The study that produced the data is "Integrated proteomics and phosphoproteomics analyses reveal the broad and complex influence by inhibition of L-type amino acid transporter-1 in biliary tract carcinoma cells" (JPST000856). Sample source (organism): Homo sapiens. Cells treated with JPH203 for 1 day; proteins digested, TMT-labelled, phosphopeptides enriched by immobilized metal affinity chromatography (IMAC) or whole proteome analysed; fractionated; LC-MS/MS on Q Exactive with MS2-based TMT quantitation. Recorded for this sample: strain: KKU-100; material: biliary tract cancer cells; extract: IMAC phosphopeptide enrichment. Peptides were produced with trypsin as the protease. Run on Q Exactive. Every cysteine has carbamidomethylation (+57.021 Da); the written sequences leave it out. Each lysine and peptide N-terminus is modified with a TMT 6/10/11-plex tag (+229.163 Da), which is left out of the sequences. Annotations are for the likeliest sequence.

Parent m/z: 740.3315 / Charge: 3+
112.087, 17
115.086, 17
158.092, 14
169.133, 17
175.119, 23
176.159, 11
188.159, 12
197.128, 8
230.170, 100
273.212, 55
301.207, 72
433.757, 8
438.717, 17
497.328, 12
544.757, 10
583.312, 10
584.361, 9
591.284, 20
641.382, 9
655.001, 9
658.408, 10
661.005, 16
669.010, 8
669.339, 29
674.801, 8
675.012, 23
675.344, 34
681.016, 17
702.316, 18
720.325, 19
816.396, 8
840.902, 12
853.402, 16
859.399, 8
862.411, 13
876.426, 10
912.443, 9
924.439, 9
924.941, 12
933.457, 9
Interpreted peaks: y1 (175.119) | y7 (591.284) | y8 (720.325) | y9 (876.426) | y9++ (438.717) | y11++ (544.757) | b1 (301.207) | b3 (497.328) | b4 (584.361) | b5 (641.382) | y1-NH3 (158.092) | y8-H2O (702.316) | y9-NH3 (859.399) | b7-H3PO4++ (433.757) | a1 (273.212) | internal-PV-CO (169.133) | internal-PV (197.128) | R-NH3 immonium (112.087) | intact tag (230.170)
ID: APVSGS(+79.97)RS(+79.97)PDREASGSGGR
How sure: 98%
Elemental formula: C79[13C]4H142N29[15N]O37P2
Calculated mass: 2217.9732 Da
Precursor error: -0.2 ppm
Explained intensity: 60%
Cleavages seen: 9 of 18
Taxon: Homo sapiens
Residues whose order the peaks leave open: P2-V3, S6-S8, P9-D10, A13-G18